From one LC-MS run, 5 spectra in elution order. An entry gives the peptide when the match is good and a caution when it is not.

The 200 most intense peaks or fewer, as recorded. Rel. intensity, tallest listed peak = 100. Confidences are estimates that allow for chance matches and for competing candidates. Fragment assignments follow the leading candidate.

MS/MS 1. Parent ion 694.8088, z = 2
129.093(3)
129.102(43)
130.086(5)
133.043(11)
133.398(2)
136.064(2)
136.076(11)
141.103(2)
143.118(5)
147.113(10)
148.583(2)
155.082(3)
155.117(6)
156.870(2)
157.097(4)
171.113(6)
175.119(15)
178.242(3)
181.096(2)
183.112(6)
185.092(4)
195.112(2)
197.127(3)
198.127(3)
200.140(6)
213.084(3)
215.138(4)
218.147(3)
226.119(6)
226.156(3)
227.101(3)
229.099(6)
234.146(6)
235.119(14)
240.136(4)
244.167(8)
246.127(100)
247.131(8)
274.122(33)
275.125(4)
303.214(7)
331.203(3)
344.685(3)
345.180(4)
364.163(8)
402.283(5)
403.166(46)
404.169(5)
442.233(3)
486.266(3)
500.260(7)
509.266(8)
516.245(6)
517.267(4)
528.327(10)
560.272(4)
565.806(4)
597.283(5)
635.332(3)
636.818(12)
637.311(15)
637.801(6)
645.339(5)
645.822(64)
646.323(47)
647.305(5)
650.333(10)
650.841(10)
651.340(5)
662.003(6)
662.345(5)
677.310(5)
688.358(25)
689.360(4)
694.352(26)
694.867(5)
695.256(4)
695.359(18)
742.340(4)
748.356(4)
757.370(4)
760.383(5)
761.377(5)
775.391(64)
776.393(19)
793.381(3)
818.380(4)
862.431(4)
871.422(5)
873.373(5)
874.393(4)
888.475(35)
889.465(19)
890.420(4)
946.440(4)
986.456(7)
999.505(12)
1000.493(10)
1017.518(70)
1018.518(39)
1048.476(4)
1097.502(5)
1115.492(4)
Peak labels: y1 (147.113), y2 (303.214), y3 (402.283), y7 (873.373), y8 (986.456), y9 (1115.492), b2 (274.122), b3 (403.166), b4 (516.245), y1-H2O (129.102), y1-NH3 (130.086), y5-H3PO4 (528.327), y6-H3PO4 (688.358), y6-H3PO4^2 (344.685), y7-H3PO4 (775.391), y8-H3PO4 (888.475), y9-H3PO4 (1017.518), y9-H3PO4^2 (509.266), y10-H3PO4^2 (565.806), a1 (133.043), a2 (246.127), parent-H3PO4^2 (645.822), a2 isotope (247.131), b2 isotope (275.125), b3 isotope (404.169), parent-H3PO4^2 isotope (646.323), y6-H3PO4 isotope (689.360), y7-H3PO4 isotope (776.393), y9-H3PO4 isotope (1018.518)
Top hit: C(+57.02)IELSC(+57.02)GS(+79.97)VRK (confidence 99%)
Protein match: Sodium/potassium-transporting ATPase subunit alpha-2 (Atp1a2, Q6PIE5)
Order not fixed by the main ion series: C1-I2, S5-S8

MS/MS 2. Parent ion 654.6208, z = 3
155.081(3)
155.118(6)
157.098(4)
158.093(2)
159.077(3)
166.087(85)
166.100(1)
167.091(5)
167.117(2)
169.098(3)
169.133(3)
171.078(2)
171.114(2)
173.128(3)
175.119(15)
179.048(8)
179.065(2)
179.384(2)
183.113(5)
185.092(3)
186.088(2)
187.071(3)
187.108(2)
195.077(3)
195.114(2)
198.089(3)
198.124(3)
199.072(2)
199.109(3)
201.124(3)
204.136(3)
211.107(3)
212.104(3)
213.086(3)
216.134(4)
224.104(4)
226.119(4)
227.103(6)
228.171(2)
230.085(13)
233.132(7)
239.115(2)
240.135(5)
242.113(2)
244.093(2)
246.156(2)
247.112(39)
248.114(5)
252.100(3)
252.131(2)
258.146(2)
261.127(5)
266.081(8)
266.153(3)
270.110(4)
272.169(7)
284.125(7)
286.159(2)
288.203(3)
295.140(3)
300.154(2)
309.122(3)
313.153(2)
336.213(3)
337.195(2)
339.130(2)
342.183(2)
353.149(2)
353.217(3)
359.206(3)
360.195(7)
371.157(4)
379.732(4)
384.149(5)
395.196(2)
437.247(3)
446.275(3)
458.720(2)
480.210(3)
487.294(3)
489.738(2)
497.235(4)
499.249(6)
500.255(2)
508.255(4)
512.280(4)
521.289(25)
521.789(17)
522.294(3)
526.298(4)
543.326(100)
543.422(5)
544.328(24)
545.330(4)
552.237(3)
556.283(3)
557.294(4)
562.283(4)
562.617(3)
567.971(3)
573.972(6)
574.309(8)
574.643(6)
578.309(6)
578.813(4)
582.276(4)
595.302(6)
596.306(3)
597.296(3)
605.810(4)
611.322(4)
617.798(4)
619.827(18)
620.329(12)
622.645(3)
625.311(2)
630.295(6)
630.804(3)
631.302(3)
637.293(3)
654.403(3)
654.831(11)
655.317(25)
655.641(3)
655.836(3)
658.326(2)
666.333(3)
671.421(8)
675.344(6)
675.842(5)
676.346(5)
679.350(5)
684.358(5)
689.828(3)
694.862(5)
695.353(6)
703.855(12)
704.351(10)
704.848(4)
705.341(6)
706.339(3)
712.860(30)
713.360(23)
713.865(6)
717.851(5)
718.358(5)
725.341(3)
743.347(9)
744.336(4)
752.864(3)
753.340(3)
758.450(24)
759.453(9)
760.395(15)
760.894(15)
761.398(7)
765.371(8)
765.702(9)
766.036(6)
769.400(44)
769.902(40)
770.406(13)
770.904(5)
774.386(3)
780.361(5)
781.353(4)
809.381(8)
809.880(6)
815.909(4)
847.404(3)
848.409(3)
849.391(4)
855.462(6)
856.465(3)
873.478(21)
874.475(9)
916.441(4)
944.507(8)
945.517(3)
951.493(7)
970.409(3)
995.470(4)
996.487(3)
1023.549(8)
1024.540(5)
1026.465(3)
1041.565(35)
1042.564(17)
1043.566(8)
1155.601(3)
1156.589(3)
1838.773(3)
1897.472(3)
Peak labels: y1 (175.119), y2 (288.203), y4 (446.275), y5 (543.326), y5^2 (272.169), y6 (671.421), y6^2 (336.213), b2 (247.112), b3 (360.195), y1-NH3 (158.093), y5-NH3 (526.298), y8-H3PO4 (855.462), y10-H3PO4^2 (512.280), y15-H3PO4^2 (809.381), b2-CH4SO (183.113), b3-H2O (342.183), b4-CH4SO (353.217), b7-H3PO4 (743.347), b10-H3PO4 (1026.465), int PAD (284.125), int LGE (300.154), b2 isotope (248.114), y5 isotope (544.328), y5 2nd isotope (545.330), y15-H3PO4^2 isotope (809.880), y8-H3PO4 isotope (856.465)
Top hit: VM(+15.99)LGET(+79.97)NPADS(+79.97)KPGTIR (confidence 99%)
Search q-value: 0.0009
Order not fixed by the main ion series: V1-M2, G4-S11, G14-T15

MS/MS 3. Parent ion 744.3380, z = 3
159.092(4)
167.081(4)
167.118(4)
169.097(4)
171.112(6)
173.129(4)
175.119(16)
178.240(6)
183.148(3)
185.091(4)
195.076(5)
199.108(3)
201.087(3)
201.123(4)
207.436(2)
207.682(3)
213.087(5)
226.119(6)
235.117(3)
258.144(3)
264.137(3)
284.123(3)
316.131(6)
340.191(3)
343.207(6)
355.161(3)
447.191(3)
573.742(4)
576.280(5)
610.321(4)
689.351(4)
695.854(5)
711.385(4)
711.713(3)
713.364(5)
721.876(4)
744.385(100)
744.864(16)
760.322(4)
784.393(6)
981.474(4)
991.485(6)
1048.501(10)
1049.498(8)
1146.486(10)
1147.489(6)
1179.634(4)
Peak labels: y1 (175.119), y3 (343.207), y10 (1146.486), y10^2 (573.742), b2 (316.131), b7 (713.364), b8 (784.393), y10-H3PO4 (1048.501), imm W (159.092), y10-H3PO4 isotope (1049.498), y10 isotope (1147.489)
Top hit: WEIAAAAAETAPTSTYSS(+79.97)PAR (confidence 65%); WEIAAAAAETAPTSTYS(+79.97)SPAR (confidence 15%); another sequence or form (confidence 20%)
The peaks do not settle the modification site.

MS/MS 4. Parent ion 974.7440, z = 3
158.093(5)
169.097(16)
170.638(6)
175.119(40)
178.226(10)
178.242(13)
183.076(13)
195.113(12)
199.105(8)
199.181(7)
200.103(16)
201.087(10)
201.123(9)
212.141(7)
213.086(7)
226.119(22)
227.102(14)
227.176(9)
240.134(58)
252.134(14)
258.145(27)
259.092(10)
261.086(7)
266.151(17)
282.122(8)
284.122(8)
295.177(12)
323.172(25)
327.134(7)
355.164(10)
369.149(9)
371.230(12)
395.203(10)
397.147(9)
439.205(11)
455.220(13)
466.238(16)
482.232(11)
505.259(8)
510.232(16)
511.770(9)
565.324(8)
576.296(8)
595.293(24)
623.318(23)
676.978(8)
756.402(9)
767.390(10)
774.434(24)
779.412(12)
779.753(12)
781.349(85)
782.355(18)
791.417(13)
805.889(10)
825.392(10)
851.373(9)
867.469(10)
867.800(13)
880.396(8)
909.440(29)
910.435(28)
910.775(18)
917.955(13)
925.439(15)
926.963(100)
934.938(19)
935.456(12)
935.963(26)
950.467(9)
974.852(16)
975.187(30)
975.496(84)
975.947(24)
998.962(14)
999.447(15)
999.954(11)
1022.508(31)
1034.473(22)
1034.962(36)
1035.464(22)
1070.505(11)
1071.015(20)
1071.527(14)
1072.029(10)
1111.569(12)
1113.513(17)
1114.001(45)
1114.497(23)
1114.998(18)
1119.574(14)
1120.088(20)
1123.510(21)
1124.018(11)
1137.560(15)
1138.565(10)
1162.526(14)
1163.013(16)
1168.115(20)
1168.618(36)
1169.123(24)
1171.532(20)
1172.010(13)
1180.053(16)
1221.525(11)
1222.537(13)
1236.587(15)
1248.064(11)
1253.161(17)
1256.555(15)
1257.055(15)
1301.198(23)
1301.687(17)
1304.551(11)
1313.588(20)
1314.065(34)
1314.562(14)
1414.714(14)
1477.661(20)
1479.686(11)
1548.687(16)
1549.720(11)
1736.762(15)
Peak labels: y1 (175.119), y4 (565.324), y6 (791.417), y8^2 (505.259), y10^2 (576.296), y17^2 (998.962), y18^2 (1034.473), y20^2 (1113.513), y22^2 (1221.525), b2 (200.103), y1-NH3 (158.093), y16-H2O^2 (925.439), b2-NH3 (183.076)
Top hit: AQNS(+79.97)TDSAAEEEEEAEAAAFPEAYRR (confidence 75%); AQNST(+79.97)DSAAEEEEEAEAAAFPEAYRR (confidence 10%)
The peaks do not settle the modification site.
Protein match: Brain-enriched guanylate kinase-associated protein (Begain, Q68EF6)

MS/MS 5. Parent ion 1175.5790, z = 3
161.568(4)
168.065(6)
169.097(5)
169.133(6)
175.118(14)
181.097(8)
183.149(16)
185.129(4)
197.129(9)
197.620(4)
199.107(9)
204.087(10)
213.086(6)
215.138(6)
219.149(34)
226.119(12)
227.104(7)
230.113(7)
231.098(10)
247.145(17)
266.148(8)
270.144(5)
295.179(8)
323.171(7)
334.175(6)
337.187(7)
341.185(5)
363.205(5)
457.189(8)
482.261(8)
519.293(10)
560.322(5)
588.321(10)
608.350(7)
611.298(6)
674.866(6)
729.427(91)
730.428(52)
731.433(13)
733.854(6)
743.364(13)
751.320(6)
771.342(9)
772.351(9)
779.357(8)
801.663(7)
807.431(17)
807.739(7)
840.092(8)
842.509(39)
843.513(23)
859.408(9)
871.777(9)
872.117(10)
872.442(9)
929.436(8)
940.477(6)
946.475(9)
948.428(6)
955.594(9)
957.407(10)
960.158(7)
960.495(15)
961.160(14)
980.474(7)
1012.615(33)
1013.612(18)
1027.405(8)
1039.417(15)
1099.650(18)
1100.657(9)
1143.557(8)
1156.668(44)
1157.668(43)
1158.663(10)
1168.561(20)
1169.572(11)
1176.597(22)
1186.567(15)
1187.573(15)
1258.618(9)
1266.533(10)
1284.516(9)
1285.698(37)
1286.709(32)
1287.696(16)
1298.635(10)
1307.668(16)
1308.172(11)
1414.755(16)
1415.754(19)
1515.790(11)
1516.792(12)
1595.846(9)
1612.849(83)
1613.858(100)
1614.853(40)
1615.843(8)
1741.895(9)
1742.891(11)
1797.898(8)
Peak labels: y1 (175.118), y5 (519.293), y7 (729.427), y8 (842.509), y9 (955.594), y10 (1012.615), y11 (1099.650), y12 (1156.668), y13 (1285.698), y14 (1414.755), y15 (1515.790), y16 (1612.849), y17 (1741.895), b2 (247.145), b3 (334.175), b9 (1027.405), y16-NH3 (1595.846), b7-H3PO4 (743.364), b9-H3PO4 (929.436), b11-H3PO4 (1186.567), b11-H2O (1266.533), b17-NH3^2 (948.428), a2 (219.149), int PT-H2O (181.097), int PT (199.107), int TE-H2O (213.086), int EP (227.104), int TE (231.098), int PKD (341.185), y7 isotope (730.428), y7 2nd isotope (731.433), y8 isotope (843.513), y10 isotope (1013.612), y11 isotope (1100.657), y12 isotope (1157.668), y12 2nd isotope (1158.663), b11-H3PO4 isotope (1187.573), y13 isotope (1286.709), y14 isotope (1415.754), y15 isotope (1516.792), y16 isotope (1613.858), y16 2nd isotope (1614.853), y16 3rd isotope (1615.843), y17 isotope (1742.891)
Top hit: FVSDS(+79.97)PKDAKEPLSTTEPTEEGSGILPLGSVTR (confidence 95%)
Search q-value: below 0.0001
Protein match: Myosin phosphatase Rho-interacting protein (Mprip, Q5SWZ5)
Order not fixed by the main ion series: F1-V2, D4-A9, K10-T16, P27-L28, G29-T32

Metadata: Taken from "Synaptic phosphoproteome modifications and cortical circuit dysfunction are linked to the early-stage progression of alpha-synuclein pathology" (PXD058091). Sample organism: Mus musculus. Conditions of this sample: strain: C57; material: sensorimotor cortex homogenate; treatment: monomeric alpha-synuclein (control); time: 3 months post-injection; extract: phosphopeptide enrichment (PolyMAC). enzyme=trypsin. MS2 spectra: HCD, acquired on Orbitrap Fusion Lumos.